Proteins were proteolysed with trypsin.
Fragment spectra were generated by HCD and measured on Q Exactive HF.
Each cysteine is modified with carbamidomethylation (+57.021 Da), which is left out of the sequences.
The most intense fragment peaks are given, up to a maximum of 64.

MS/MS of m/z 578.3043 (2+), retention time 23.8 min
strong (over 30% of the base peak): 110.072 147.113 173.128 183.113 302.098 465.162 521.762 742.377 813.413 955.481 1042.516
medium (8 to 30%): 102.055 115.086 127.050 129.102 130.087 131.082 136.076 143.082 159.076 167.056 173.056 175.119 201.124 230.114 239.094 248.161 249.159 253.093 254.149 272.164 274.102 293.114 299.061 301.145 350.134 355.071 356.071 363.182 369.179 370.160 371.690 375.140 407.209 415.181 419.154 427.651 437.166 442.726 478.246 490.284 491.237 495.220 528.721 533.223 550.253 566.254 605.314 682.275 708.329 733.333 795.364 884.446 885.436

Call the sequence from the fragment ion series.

The precursor appears at m/z 578.3043 with charge 2+; its neutral mass is 1154.594 Da.

y ions in order from the C-terminus, measured from water plus a proton (19.018):
y1 147.113: +128.095 = K
y2 248.161: +101.048 = T
y4 490.284: +242.123 = maybe E + L/I, or K + N; order not shown
y5 605.314: +115.030 = a mass that would fit D
y6 742.377: +137.063 = H
y7 813.413: +71.036 = A
y8 884.446: +71.033 = A
y9 955.481: +71.035 = A
y10 1042.516: +87.035 = S
Intact peptide (MH+) less the final y ion: 113.09 = L/I

Series: b; read from: N-terminus; start: a proton (1.007):
b2 201.124: +200.117 = maybe L/I + S, or T + V; order not shown
b3 272.164: +71.040 = A
b 795.364: +523.200 = residues not identified by this step
Whole peptide (MH+, less water) minus the last b ion: 342.23 = residues not identified by this step

The complement of y 490.284 lies 129.04 from b 795.364: E
The complement of y 248.161 lies 113.08 from b 795.364: L/I

Sequence with mass gaps: LSAAAH[gap 115.030]ELTK. Leu and Ile weigh the same, so both are written L.

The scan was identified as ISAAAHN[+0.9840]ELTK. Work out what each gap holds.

Gap 115.030 -> N[+0.9840] (115.027)
The peptide's calculated mass is 1154.593 Da.

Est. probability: 0.98
Fragment annotation: {"immonium E": 102.055, "immonium H": 110.072, "internal AA-28": 115.086, "y1-18": 129.102, "y1-17": 130.087, "internal SA-28": 131.082, "internal AA": 143.082, "y1": 147.113, "internal SA": 159.076, "a2": 173.128, "b2-18": 183.113, "b2": 201.124, "internal SAA": 230.114, "y2": 248.161, "internal HN[+0.9840]": 253.093, "b3-18": 254.149, "b3": 272.164, "y6-17^2": 363.182, "y6^2": 371.690, "y7^2": 407.209, "y8^2": 442.726, "y9^2": 478.246, "y4": 490.284, "internal HN[+0.9840]EL": 495.220, "y10^2": 521.762, "y5": 605.314, "y6": 742.377, "b8": 795.364, "y7": 813.413, "y8": 884.446, "y9": 955.481, "y10": 1042.516}